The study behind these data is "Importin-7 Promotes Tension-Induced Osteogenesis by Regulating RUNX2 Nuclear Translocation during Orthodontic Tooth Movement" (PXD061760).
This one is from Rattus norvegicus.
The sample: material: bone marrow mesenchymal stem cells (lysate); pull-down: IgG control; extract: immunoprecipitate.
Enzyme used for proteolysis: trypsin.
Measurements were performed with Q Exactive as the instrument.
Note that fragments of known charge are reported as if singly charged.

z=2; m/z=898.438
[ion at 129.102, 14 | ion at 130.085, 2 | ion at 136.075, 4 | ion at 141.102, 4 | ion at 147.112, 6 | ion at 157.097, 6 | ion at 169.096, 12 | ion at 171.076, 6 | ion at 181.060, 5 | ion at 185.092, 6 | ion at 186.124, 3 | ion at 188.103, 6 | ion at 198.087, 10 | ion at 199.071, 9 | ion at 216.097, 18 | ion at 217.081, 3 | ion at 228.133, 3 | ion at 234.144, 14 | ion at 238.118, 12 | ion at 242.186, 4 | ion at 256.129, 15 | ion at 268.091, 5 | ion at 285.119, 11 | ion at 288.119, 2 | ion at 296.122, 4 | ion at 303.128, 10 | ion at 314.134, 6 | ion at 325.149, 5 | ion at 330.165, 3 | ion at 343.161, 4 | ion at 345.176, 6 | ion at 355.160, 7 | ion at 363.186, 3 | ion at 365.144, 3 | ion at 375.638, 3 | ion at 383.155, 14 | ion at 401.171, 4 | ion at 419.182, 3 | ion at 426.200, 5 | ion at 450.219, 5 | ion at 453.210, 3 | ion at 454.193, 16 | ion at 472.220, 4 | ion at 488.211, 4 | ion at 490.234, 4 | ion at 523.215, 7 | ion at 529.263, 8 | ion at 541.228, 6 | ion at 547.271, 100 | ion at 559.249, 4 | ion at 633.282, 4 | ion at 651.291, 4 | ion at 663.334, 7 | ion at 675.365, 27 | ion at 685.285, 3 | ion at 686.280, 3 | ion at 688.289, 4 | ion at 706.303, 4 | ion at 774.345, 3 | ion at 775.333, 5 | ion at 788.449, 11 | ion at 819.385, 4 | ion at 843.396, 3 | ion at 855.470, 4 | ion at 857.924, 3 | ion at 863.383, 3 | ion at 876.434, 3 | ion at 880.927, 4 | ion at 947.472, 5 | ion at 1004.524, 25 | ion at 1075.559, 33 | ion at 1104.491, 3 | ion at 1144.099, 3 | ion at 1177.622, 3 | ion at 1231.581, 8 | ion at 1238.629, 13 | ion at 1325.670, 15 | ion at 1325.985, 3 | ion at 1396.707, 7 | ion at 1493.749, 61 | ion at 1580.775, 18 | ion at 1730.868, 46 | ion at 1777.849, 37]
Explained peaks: 147.112 = y1 +K; 234.144 = y2 +S; 363.186 = y3 +E; 450.219 = y4 +S; 547.271 = y5 +P; 675.365 = y6 +K; 788.449 = y7 +L; 1004.524 = y9 +SE; 1075.559 = y10 +A; 1238.629 = y11 +Y; 663.334 = y12(2+) +S; 1493.749 = y14 +PA; 1580.775 = y15 +S; 216.097 = b2 +QS; 303.128 = b3 +S; 129.102 = y1-H2O; 130.085 = y1-NH3; 345.176 = y3-H2O; 529.263 = y5-H2O; 198.087 = b2-H2O; 199.071 = b2-NH3; 285.119 = b3-H2O; 383.155 = b4-NH3; 453.210 = b5-H2O; 454.193 = b5-NH3; 541.228 = b6-NH3; 774.345 = b8-H2O; 1104.491 = b11-NH3; 1231.581 = b12-H2O; 188.103 = a2; 141.102 = internal PA-CO; 157.097 = internal SP-CO; 169.096 = internal PA; 185.092 = internal SP; 217.081 = internal SE; 238.118 = internal SPA-H2O; 242.186 = internal LK; 256.129 = internal SPA; 288.119 = internal ASE; 296.122 = internal PSE-H2O; 314.134 = internal PSE; 330.165 = internal SEL; 343.161 = internal SSPA; 136.075 = imm. Y
ID: QSSPASYASELKPSESK
Probability correct: 99%
Molecular formula: C76H122N20O30
Calculated monoisotopic mass: 1794.8636 Da
Bonds covered: 13 of 16
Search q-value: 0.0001
Species: Rattus norvegicus
Measured neutral mass: 1794.861 Da
Residues whose order the peaks leave open: Q1-S2, P4-A5, S9-E10